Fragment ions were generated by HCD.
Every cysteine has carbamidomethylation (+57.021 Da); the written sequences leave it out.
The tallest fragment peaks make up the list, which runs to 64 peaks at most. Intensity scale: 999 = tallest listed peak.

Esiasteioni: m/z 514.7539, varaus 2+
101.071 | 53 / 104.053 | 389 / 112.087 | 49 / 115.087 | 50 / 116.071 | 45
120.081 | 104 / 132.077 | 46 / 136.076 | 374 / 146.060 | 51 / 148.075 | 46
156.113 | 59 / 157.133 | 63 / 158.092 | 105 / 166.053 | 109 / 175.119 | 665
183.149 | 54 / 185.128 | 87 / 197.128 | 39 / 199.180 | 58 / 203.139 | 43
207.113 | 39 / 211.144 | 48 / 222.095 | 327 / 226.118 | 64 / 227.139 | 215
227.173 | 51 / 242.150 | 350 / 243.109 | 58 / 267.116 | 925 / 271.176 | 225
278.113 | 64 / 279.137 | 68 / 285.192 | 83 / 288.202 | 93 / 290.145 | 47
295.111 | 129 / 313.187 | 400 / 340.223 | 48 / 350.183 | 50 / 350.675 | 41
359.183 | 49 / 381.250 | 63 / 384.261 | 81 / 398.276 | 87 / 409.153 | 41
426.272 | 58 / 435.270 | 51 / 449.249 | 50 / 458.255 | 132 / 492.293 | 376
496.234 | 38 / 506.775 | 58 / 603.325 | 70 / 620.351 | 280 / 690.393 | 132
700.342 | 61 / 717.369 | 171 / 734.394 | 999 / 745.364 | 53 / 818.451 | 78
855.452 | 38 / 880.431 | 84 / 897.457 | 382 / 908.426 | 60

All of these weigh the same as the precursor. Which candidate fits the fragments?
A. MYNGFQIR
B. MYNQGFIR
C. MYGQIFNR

Answer B: MYNQGFIR. Matched b and y ion counts: 7 for A, 9 for B and 4 for C.

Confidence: 99%
Peak labels:
175.119 y(1) +R
288.202 y(2) +I
435.270 y(3) +F
492.293 y(4) +G
620.351 y(5) +Q
734.394 y(6) +N
897.457 y(7) +Y
295.111 b(2) +MY
409.153 b(3) +N
158.092 y(1)-NH3
271.176 y(2)-NH3
603.325 y(5)-NH3
717.369 y(6)-NH3
359.183 y(6)-NH3++
880.431 y(7)-NH3
267.116 a(2)
243.109 internal NQ
278.113 internal YN
101.071 imm(Q)
104.053 imm(M)
112.087 imm(R-NH3)
120.081 imm(F)
136.076 imm(Y)